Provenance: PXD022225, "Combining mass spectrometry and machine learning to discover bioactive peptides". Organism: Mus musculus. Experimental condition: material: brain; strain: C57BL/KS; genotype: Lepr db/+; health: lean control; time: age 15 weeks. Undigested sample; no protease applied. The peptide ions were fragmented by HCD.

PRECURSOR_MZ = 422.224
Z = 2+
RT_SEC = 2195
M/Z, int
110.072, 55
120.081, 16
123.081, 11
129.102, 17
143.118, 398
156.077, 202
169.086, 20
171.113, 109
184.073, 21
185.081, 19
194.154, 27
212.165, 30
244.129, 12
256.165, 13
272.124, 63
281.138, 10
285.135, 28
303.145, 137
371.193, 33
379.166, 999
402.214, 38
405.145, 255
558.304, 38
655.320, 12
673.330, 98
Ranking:
#1 AVDGVVFH [confident, 99%]
PTMs: none; Matched intensity: 47%; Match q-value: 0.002; Observed mass: 842.433 Da; Order not shown by the fragments: A1-V2, G4-V5
Annotated peaks: 143.118 -> a2, 156.077 -> y1, 303.145 -> y2, 171.113 -> b2, 673.330 -> y6, 272.124 -> int. VDG, 110.072 -> immonium H, 558.304 -> y5, 402.214 -> y3, 371.193 -> int. VDGV, 285.135 -> y2-H2O, 120.081 -> immonium F, 256.165 -> int. GVV, 655.320 -> y6-H2O